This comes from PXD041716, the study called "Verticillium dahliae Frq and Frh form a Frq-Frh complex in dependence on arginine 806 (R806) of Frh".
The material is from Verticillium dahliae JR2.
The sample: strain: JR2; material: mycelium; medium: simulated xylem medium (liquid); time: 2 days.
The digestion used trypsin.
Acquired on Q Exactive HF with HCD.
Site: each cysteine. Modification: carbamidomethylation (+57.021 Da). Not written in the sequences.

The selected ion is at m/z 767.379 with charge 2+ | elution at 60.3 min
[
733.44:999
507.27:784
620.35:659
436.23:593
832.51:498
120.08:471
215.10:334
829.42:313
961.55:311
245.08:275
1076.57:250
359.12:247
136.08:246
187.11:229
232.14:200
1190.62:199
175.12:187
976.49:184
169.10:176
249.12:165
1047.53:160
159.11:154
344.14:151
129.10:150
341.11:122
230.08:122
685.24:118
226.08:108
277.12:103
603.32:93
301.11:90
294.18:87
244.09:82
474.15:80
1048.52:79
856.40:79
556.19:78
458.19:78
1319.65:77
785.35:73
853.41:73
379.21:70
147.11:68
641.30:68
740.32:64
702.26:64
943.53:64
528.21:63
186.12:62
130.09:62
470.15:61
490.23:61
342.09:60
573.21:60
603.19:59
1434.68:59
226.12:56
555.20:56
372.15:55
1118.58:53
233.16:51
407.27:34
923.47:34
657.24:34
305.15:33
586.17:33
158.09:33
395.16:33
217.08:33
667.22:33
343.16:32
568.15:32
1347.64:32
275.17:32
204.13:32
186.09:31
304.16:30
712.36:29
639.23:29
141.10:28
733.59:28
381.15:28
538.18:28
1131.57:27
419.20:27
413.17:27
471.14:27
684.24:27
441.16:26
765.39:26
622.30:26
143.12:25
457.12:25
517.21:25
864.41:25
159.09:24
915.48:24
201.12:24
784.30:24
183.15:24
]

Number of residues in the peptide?
13 residues long.

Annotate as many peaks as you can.
| m/z | ion |
|---|---|
| 120.08 | Imm-F |
| 158.09 | y1-NH3 |
| 159.09 | Imm-W |
| 159.11 | a2 |
| 169.10 | b2-H2O |
| 175.12 | y1 |
| 187.11 | b2 |
| 304.16 | y2 |
| 603.32 | y4 |
| 785.35 | b8-NH3 |
| 829.42 | y6 |
| 976.49 | y7 |
| 1047.53 | y8 |
| 1347.64 | y11 |

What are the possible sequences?
SVNDAAFPELWER - good, 85%

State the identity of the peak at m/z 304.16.
The peak at m/z 304.16 is y2: the last 2 residues (ER), charge 1+.

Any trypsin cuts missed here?
Zero.

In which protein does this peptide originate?
Uncharacterized protein (VDGE_03781, A0A444RUM5), residues 327 to 339 (not unique: other genes encoding it, 1).

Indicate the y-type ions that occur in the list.
y1, y2, y4, y6, y7, y8 and y11.